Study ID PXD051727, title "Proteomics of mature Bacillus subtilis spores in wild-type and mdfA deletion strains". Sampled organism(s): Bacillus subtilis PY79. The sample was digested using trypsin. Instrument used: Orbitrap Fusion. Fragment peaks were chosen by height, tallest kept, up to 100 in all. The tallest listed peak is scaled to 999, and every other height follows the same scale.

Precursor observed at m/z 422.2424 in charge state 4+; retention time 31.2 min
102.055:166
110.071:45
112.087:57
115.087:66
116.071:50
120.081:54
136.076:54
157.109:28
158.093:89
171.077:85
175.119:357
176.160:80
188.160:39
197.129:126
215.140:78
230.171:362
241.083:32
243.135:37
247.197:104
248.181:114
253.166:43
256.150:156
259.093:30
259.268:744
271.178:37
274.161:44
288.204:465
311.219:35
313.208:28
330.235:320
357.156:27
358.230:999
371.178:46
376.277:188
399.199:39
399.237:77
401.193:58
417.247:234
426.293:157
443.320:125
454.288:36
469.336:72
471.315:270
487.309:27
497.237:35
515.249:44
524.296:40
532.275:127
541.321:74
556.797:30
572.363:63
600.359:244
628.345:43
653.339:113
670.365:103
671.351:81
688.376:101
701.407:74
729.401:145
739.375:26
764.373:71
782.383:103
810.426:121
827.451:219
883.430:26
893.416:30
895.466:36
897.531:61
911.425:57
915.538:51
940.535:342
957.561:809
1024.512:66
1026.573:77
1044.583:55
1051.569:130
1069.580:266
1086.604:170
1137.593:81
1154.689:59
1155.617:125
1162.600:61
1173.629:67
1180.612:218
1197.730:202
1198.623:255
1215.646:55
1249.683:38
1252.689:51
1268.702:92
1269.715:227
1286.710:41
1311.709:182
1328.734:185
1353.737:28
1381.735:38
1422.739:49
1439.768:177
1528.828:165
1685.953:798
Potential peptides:
1) (+229.16)-QIEEIRRDEIR (prob. 99%)
Mods: a TMT 6/10/11-plex tag on the N-terminus
Theoretical neutral mass: 1684.9423 Da
Bond coverage: 9 of 10
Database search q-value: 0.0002
Taxon: Bacillus subtilis
Stretches of unproven order: I5-R6
Annotation:
102.055: imm E
112.087: imm R-NH3
157.109: y1-H2O
158.093: y1-NH3
175.119: y1
215.140: int. IE-CO
230.171: intact tag
241.083: int. EE-H2O
243.135: int. IE
259.093: int. EE
271.178: y2-NH3
288.204: y2
313.208: int. RR
330.235: a1
358.230: b1
399.237: y3-H2O
417.247: y3
426.293: int. IRR
443.320: a2
454.288: b2-NH3
471.315: b2
515.249: y4-NH3
532.275: y4
541.321: int. IRRD
572.363: a3
600.359: b3
670.365: y5-H2O
671.351: y5-NH3
688.376: y5
701.407: a4
729.401: b4
827.451: y6-NH3
940.535: y7-NH3
957.561: y7
1069.580: y8-NH3
1086.604: y8
1154.689: b7
1198.623: y9-NH3
1215.646: y9
1252.689: b8-NH3
1269.715: b8
1311.709: y10-NH3
1328.734: y10
1381.735: b9-NH3
1685.953: precursor